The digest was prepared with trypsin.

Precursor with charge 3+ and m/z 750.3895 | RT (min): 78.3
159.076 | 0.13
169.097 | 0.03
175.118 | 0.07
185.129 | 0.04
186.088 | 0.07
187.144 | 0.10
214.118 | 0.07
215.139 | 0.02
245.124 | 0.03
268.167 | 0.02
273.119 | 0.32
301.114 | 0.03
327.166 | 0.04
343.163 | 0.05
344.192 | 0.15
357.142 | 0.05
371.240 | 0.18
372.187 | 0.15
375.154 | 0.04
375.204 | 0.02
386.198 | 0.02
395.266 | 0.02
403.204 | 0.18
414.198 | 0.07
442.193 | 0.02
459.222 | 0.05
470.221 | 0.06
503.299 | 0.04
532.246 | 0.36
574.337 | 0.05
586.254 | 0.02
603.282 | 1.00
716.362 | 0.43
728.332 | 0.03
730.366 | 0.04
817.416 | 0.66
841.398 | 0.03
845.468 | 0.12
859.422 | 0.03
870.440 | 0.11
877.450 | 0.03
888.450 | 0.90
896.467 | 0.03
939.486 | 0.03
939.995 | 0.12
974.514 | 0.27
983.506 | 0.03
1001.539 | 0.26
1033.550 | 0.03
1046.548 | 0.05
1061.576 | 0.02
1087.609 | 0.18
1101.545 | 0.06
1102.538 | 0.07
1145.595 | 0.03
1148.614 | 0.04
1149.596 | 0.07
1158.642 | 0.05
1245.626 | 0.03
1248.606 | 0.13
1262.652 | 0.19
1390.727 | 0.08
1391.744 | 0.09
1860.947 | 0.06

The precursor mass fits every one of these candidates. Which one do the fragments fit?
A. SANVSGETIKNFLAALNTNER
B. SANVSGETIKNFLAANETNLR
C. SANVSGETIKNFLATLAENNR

Option C, SANVSGETIKNFLATLAENNR. Matching b and y ions: 15 for A, 16 for B and 19 for C.

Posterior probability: 99%
Fragment ions: 603.282 (y5); 888.450 (y8); 817.416 (y7); 716.362 (y6); 532.246 (y4); 273.119 (b3); 1001.539 (y9); 1262.652 (y11); 403.204 (y3); 344.192 (a4); 372.187 (b4); 159.076 (b2); 1248.606 (b12); 870.440 (y8-18); 187.144 (internal-TI-28); 1390.727 (y12); 214.118 (internal-NV); 175.118 (y1); 186.088 (internal-AN); 1101.545 (b11); 1860.947 (y17-17); 459.222 (b5); 503.299 (internal-IKNF); 1148.614 (y10); 185.129 (internal-LA); 1245.626 (y11-17); 841.398 (b9-18); 245.124 (a3); 939.486 (y17^2); 859.422 (b9); 728.332 (b8-18); 586.254 (y5-17); 442.193 (b5-17); 375.204 (internal-NFL); 215.139 (internal-TI)